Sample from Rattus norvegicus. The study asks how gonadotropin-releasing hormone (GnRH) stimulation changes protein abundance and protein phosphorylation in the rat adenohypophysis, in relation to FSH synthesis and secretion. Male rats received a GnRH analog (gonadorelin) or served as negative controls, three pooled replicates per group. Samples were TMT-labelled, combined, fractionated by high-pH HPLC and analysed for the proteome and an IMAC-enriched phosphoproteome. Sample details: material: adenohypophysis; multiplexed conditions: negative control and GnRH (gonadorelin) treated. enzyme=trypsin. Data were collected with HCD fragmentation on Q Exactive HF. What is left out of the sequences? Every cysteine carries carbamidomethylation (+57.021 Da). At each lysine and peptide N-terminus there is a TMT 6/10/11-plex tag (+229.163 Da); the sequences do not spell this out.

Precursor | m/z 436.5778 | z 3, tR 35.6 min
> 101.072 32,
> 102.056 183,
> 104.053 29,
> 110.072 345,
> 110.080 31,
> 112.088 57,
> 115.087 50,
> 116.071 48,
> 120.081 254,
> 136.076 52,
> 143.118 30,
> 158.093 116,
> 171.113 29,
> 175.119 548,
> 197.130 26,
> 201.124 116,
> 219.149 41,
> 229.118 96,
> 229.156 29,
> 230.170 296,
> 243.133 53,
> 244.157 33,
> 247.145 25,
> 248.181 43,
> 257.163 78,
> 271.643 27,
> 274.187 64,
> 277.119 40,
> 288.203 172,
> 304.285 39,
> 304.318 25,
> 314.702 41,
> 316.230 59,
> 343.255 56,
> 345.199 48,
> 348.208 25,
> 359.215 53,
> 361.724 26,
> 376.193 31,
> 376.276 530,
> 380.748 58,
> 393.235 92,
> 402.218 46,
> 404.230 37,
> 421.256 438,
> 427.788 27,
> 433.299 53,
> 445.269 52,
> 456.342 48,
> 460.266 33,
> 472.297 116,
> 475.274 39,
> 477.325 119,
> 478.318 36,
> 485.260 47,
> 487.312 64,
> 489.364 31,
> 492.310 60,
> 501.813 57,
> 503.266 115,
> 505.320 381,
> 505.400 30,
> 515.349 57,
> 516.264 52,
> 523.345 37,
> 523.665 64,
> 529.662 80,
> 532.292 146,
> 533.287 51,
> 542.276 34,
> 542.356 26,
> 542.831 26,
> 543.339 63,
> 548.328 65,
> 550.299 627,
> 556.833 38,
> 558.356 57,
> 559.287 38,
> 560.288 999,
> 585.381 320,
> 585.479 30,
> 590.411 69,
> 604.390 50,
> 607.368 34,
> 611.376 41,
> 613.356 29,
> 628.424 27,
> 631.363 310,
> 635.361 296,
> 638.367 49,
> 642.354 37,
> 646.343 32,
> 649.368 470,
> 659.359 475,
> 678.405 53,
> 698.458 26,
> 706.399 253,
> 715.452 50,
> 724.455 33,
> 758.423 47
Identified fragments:
- 175.12: y1 +R
- 274.19: y2 +V
- 421.26: y3 +F
- 550.30: y4 +E
- 649.37: y5 +V
- 345.20: b1 +D
- 402.22: b2 +G
- 503.27: b3 +T
- 560.29: b4 +G
- 659.36: b5 +V
- 758.42: b6 +V
- 158.09: y1-NH3
- 257.16: y2-NH3
- 404.23: y3-NH3
- 532.29: y4-H2O
- 631.36: y5-H2O
- 485.26: b3-H2O
- 542.28: b4-H2O
- 475.27: a3
- 201.12: internal VE-CO
- 219.15: internal FV-CO
- 229.12: internal VE
- 247.15: internal FV
- 277.12: internal EF
- 102.06: Imm-E
- 112.09: Imm-R-NH3
- 120.08: Imm-F
- 230.17: cleaved tag
Best match: DGTGVVEFVR
Estimated confidence: 0.99
Other candidates: none
Modifications: only the fixed ones | Elemental formula: C55[13C]4H95N14[15N]O18 | Calculated mass: 1306.7084 Da | Precursor mass error: +2.4 ppm | Explained intensity: 52% | Cleavages seen: 9 of 9 | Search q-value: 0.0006 | Residues whose order the peaks leave open: none